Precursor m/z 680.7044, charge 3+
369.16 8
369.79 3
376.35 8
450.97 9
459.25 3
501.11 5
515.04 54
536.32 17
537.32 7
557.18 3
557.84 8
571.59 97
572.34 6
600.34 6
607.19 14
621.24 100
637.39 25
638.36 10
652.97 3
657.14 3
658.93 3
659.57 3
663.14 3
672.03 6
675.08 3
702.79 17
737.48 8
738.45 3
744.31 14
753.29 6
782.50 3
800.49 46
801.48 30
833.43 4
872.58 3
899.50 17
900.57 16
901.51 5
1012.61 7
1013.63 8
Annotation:
376.35  y1 +K[TMT6plex]
536.32  y2 +C[Carbamidomethyl]
637.39  y3 +T
800.49  y4 +Y
899.50  y5 +V
1012.61  y6 +L
600.34  b4
737.48  b5 +H
369.16  b5++
450.97  b6++ +Y
515.04  b7++ +Q
621.24  b9++ +LV
702.79  b10++ +Y
782.50  y4-H2O
571.59  b8++ or y12+++
537.32  y2 isotope
638.36  y3 isotope
738.45  b5 isotope
801.48  y4 isotope
Match: [TMT6plex]-VEAAHYQLVYTC[Carbamidomethyl]K[TMT6plex]
Certainty: high, 99%
Chemical formula: C87[13C]8H148N20[15N]2O25S
Theoretical neutral mass: 2039.0916 Da
Mass error: -0.1 ppm
Share of listed intensity explained: 79%
Protein: DNL-type zinc finger protein (DNLZ, Q5SXM8)
Measured neutral mass: 2039.091 Da
Residues whose order the peaks leave open: V1-A4

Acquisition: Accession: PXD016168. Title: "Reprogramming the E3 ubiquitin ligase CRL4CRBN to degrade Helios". Source organism: Homo sapiens. The protease here was trypsin. Peptides were fragmented with CID and the spectra were recorded on Orbitrap Fusion Lumos. The fragment scans are low resolution (about ±0.5 m/z).